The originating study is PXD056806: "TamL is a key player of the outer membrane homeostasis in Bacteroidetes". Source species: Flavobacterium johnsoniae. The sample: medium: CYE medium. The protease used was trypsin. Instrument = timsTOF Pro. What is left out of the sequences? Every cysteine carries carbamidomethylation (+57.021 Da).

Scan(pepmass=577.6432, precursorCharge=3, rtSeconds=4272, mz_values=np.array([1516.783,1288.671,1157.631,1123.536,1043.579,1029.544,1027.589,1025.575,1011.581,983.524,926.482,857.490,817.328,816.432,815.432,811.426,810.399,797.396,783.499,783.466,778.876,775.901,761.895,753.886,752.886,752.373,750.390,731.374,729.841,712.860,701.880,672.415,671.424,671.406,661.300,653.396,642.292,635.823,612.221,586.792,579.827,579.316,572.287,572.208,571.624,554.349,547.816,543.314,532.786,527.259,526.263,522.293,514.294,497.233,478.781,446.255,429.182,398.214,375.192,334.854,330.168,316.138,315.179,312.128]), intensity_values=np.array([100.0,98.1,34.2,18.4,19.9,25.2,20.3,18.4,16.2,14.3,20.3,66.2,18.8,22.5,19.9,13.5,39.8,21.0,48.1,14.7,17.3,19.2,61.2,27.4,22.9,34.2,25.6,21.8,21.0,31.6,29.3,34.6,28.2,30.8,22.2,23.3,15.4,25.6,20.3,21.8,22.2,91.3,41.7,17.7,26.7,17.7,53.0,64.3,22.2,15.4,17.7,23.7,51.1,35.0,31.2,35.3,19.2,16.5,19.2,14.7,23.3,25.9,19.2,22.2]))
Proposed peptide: TLDLMNSVWKPAVEK - 99%
Molecular formula: C78H127N19O23S
Calculated mass: 1729.9073 Da
Precursor error: +0.3 ppm
Cleavages seen: 11 of 14
Organism: Flavobacterium johnsoniae
Measured neutral mass: 1729.908 Da
Marked peaks:
1516.78 → y13
1288.67 → y11
579.32 → y10 2+
857.49 → y7
543.31 → y5
446.26 → y4
1157.63 → y10
478.78 → y8 2+
671.41 → y6
635.82 → y11-H2O 2+
750.39 → y13-NH3 2+
522.29 → y9 2+
330.17 → b3
653.40 → y6-H2O
815.43 → y14 2+
1043.58 → y9
1025.58 → y9-H2O